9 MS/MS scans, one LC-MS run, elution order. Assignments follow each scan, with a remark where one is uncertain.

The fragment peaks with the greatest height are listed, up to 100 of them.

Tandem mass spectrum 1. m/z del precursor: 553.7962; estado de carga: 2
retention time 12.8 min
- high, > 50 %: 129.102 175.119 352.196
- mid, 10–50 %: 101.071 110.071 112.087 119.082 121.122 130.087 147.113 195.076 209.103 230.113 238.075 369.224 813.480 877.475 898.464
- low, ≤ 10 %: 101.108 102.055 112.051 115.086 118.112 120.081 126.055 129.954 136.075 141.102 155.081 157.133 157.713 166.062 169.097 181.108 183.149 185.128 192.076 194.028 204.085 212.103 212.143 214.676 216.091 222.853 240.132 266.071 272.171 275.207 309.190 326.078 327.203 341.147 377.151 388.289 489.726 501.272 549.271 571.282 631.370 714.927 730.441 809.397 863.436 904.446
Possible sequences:
  TQM(ox)VQDLKK: very strong, 99%
Monoisotopic mass: 1105.5801 Da
Protein match: Nuclear segregation protein (PCOR1329_LOCUS38353, A0ABN9TEJ8)
Position in protein: 111-119
Stretches of unproven order: T1-Q2, Q5-D6
Identified fragments:
y(1): 147.113
y(2): 275.207
y(3): 388.289
y(5): 631.370
y(6): 730.441
y(7): 877.475
b(2): 230.113
b(3): 377.151
y(1)-H2O: 129.102
y(1)-NH3: 130.087
y(7)-CH4SO: 813.480
b(2)-H2O: 212.103
immonium Q: 101.071
immonium K: 101.108

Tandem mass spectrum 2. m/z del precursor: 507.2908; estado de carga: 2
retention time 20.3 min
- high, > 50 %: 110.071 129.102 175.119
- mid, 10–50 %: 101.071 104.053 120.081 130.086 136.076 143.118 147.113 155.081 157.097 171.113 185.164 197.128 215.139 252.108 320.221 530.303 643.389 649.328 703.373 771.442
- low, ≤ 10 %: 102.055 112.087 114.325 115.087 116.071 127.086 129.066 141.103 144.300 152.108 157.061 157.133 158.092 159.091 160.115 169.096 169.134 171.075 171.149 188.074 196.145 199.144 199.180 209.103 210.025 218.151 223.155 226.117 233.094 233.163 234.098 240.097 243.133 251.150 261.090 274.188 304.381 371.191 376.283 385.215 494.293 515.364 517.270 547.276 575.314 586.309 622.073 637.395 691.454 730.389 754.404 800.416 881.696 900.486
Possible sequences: no peptide assigned

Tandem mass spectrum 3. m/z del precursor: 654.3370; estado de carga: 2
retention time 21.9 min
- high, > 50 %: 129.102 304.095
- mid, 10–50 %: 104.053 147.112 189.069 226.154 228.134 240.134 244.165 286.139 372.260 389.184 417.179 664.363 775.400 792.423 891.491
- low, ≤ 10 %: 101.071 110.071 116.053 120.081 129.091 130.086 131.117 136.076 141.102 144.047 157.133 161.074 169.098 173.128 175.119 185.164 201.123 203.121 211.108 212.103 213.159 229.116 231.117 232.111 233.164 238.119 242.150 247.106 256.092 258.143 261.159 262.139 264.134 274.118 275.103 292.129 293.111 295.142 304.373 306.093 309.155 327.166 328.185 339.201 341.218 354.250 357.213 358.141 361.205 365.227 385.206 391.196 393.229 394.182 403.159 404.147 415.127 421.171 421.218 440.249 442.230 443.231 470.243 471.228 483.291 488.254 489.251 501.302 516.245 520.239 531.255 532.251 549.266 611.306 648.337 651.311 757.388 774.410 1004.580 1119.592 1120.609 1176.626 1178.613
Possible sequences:
  MGDLVQYEKPK: very strong, 99%
Monoisotopic mass: 1306.6591 Da
Stretches of unproven order: none
Identified fragments:
y(1): 147.112
y(2): 244.165
y(3): 372.260
y(4): 501.302
y(5): 664.363
y(6): 792.423
y(7): 891.491
y(8): 1004.580
y(9): 1119.592
y(10): 1176.626
b(2): 189.069
b(3): 304.095
b(4): 417.179
b(5): 516.245
y(1)-H2O: 129.102
y(1)-NH3: 130.086
y(2)-H2O: 226.154
y(3)-H2O: 354.250
y(4)-H2O: 483.291
y(6)-H2O: 774.410
y(6)-NH3: 775.400
a(2): 161.074
a(4): 389.184
a(5): 488.254
internal LV-CO: 185.164
internal DL-CO: 201.123
internal LV: 213.159
internal VQ: 228.134
internal DL: 229.116
internal EK-H2O: 240.134
internal EK: 258.143
internal QY-CO: 264.134
internal YE-H2O: 275.103
internal GDL: 286.139
internal QY: 292.129
internal YE: 293.111
internal DLV: 328.185
internal LVQ: 341.218
internal GDLV: 385.206
internal VQY: 391.196
internal QYE-H2O: 403.159
internal QYE: 421.171
internal VQYE: 520.239
internal QYEK: 549.266
immonium Q: 101.071
immonium M: 104.053
immonium Y: 136.076

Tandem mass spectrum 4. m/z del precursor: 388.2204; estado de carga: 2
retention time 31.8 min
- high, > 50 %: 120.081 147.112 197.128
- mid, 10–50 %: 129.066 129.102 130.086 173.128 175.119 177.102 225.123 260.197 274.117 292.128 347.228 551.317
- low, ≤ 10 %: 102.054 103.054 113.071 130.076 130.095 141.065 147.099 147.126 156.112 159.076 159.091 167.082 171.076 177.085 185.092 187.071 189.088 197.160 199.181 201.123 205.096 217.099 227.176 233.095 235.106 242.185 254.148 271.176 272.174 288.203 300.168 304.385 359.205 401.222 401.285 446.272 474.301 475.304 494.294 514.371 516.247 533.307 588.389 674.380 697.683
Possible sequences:
  (pyro)-QLGFSIK: strong, 85%
  another sequence or form: very weak, 15%
Monoisotopic mass: 774.4276 Da
Protein match: Uncharacterized protein (PCOR1329_LOCUS75505, A0ABN9XCG4)
Position in protein: 65-71
Stretches of unproven order: Q1-L2
Identified fragments:
y(1): 147.112
y(2): 260.197
y(3): 347.228
y(4): 494.294
y(5): 551.317
b(2): 225.123
b(5): 516.247
y(1)-H2O: 129.102
y(1)-NH3: 130.086
y(2)-H2O: 242.185
y(5)-H2O: 533.307
a(2): 197.128
a(3): 254.148
internal SI-CO: 173.128
internal GF-CO: 177.102
internal SI: 201.123
internal GF: 205.096
internal FS-H2O: 217.099
internal FS: 235.106
internal GFS-H2O: 274.117
internal GFS: 292.128
immonium F: 120.081

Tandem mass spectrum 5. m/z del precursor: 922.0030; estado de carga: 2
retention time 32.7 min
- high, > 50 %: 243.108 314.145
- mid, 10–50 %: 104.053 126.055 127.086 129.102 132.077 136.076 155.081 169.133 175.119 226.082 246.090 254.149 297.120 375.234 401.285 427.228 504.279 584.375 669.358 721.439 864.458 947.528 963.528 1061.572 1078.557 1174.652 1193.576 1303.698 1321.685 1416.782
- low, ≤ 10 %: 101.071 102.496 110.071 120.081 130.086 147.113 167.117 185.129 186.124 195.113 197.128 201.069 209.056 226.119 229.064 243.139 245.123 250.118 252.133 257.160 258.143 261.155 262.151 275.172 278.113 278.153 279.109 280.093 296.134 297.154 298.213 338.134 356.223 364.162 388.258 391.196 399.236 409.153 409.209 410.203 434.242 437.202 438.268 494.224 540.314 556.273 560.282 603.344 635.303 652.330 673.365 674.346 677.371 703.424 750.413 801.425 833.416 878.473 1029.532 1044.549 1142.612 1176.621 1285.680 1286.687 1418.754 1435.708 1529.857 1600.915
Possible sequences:
  NQAILEINPEHPVIQK: very strong, 99%
Monoisotopic mass: 1841.9999 Da
Stretches of unproven order: N1-Q2, P9-E10, P12-V13
Identified fragments:
y(1): 147.113
y(2): 275.172
y(3): 388.258
y(5): 584.375
y(6): 721.439
y(8): 947.528
y(9): 1061.572
y(10): 1174.652
y(11): 1303.698
y(12): 1416.782
y(13): 1529.857
y(14): 1600.915
b(2): 243.108
b(3): 314.145
b(4): 427.228
b(5): 540.314
b(6): 669.358
y(1)-H2O: 129.102
y(1)-NH3: 130.086
y(2)-H2O: 257.160
y(2)-NH3: 258.143
y(9)-NH3: 1044.549
y(11)-H2O: 1285.680
y(11)-NH3: 1286.687
b(2)-NH3: 226.082
b(3)-H2O: 296.134
b(3)-NH3: 297.120
b(4)-NH3: 410.203
b(6)-NH3: 652.330
b(8)-H2O: 878.473
a(4): 399.236
internal PV-CO: 169.133
internal AI: 185.129
internal PV: 197.128
internal AIL: 298.213
internal PEH: 364.162
internal PVIQ: 438.268
internal PEHPV: 560.282
internal PEHPVI: 673.365
immonium Q: 101.071
immonium H: 110.071

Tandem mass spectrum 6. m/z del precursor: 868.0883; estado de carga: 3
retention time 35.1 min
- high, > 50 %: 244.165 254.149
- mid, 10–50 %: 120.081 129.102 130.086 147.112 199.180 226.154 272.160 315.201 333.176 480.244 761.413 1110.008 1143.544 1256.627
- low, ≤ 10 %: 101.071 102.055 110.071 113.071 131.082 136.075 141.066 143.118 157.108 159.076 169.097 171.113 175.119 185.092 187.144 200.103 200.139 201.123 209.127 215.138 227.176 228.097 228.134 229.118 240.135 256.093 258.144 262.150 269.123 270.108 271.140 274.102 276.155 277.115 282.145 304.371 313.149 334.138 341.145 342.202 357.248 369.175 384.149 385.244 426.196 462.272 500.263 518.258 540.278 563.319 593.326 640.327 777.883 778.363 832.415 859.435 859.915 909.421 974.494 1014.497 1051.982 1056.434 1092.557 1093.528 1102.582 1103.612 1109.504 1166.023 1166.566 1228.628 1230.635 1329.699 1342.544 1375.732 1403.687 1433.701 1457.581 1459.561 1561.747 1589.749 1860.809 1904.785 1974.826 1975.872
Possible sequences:
  GTLIDGTQFDSSYDRGQPTTFAPK: very strong, 99%
Monoisotopic mass: 2601.2347 Da
Protein match: peptidylprolyl isomerase (PCOR1329_LOCUS9014, A0ABN9QC36)
Position in protein: 69-92
Stretches of unproven order: G1-T2, G6-D10, S11-D14, R15-Q17, P18-T19
Identified fragments:
y(1): 147.112
y(2): 244.165
y(3): 315.201
y(4): 462.272
y(5): 563.319
y(7): 761.413
y(10): 1102.582
y(14)²⁺: 777.883
y(19)²⁺: 1051.982
y(20)²⁺: 1109.504
b(2): 159.076
b(3): 272.160
b(4): 385.244
b(5): 500.263
y(1)-H2O: 129.102
y(1)-NH3: 130.086
y(2)-H2O: 226.154
b(2)-H2O: 141.066
b(3)-H2O: 254.149
b(7)-H2O: 640.327
a(2): 131.082
a(4): 357.248
internal AP: 169.097
internal TL-CO: 187.144
internal LI-CO: 199.180
internal ID-CO: 201.123
internal TL: 215.138
internal LI: 227.176
internal ID: 229.118
internal DGT-H2O: 256.093
internal DGT: 274.102
internal LID: 342.202
internal PTTFA: 518.258
immonium Q: 101.071
immonium F: 120.081
immonium Y: 136.075
y(20)²⁺+i: 1110.008

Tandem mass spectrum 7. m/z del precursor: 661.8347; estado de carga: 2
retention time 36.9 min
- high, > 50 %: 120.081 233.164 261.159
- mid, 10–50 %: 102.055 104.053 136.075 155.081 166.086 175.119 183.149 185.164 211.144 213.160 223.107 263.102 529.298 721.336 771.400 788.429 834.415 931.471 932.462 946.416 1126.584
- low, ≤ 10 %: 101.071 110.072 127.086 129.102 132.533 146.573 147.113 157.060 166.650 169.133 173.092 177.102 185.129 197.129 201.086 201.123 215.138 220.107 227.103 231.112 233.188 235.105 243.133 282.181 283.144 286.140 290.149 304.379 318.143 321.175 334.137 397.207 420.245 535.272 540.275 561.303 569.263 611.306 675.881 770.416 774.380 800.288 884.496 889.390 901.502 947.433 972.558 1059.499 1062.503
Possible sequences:
  IFMPIADDVSSK: very strong, 98%
Monoisotopic mass: 1321.6588 Da
Protein match: Peptidylprolyl isomerase (PCOR1329_LOCUS64791, A0ABN9W7Q8)
Position in protein: 114-125
Stretches of unproven order: I1-F2, A6-D7
Identified fragments:
y(1): 147.113
y(3): 321.175
y(4): 420.245
y(5): 535.272
y(7): 721.336
y(8): 834.415
y(9): 931.471
y(10): 1062.503
b(2): 261.159
y(1)-H2O: 129.102
a(2): 233.164
internal PI-CO: 183.149
internal IA: 185.129
internal PI: 211.144
internal PIA: 282.181
internal PIAD: 397.207
internal PIADDV: 611.306
immonium M: 104.053
immonium F: 120.081

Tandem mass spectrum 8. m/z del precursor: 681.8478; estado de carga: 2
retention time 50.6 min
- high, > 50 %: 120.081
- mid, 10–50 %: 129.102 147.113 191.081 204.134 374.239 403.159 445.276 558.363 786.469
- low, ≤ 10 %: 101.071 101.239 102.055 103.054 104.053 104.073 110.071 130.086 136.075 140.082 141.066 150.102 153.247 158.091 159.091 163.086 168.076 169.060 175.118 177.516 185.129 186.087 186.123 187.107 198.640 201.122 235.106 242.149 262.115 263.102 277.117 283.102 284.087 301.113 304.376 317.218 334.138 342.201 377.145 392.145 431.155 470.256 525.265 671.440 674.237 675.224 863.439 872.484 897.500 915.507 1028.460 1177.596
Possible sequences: unassigned

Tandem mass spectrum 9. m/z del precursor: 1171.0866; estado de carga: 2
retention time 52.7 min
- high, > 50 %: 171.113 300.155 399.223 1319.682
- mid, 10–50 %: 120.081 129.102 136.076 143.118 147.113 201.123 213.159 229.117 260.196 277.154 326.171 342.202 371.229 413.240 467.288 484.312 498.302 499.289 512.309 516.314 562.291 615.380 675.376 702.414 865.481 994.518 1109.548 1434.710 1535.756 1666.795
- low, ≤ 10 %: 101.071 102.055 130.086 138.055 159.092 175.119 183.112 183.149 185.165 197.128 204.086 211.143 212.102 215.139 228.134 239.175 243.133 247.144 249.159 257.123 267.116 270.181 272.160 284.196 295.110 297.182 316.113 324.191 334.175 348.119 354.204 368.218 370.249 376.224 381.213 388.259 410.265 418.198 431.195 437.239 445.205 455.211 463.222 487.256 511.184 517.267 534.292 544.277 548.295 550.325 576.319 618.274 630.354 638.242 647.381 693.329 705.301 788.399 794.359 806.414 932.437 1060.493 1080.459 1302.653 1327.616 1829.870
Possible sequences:
  GLEVLYMTDPIDEYSVQQLK: very strong, 99%
Monoisotopic mass: 2340.1559 Da
Stretches of unproven order: G1-L2, P10-I11
Identified fragments:
y(1): 147.113
y(2): 260.196
y(3): 388.259
y(4): 516.314
y(5): 615.380
y(6): 702.414
y(7): 865.481
y(8): 994.518
y(9): 1109.548
y(11): 1319.682
y(12): 1434.710
y(13): 1535.756
y(14): 1666.795
y(15): 1829.870
b(2): 171.113
b(3): 300.155
b(4): 399.223
b(5): 512.309
b(6): 675.376
b(7): 806.414
y(1)-H2O: 129.102
y(1)-NH3: 130.086
y(3)-NH3: 371.229
y(4)-H2O: 498.302
y(4)-NH3: 499.289
y(11)-NH3: 1302.653
b(4)-H2O: 381.213
b(7)-H2O: 788.399
a(2): 143.118
a(3): 272.160
a(5): 484.312
internal PI-CO: 183.149
internal VL-CO: 185.165
internal EV-CO: 201.123
internal PI: 211.143
internal VL: 213.159
internal LE-CO: 215.139
internal VQ: 228.134
internal EV: 229.117
internal LE: 243.133
internal LY-CO: 249.159
internal QQ: 257.123
internal YM-CO: 267.116
internal LY: 277.154
internal YM: 295.110
internal LEV-H2O: 324.191
internal DPI: 326.171
internal LEV: 342.202
internal VLY: 376.224
internal PIDE: 455.211
internal YMTD: 511.184
internal PIDEY: 618.274
immonium Q: 101.071
immonium E: 102.055
immonium Y: 136.076

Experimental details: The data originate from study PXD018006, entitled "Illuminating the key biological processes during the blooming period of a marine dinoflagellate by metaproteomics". The sample was taken from Prorocentrum donghaiense. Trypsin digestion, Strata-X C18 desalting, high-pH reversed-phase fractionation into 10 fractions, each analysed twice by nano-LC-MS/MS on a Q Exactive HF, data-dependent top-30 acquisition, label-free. The protease used was trypsin. The instrument in this experiment was Q Exactive HF; ions were fragmented by HCD.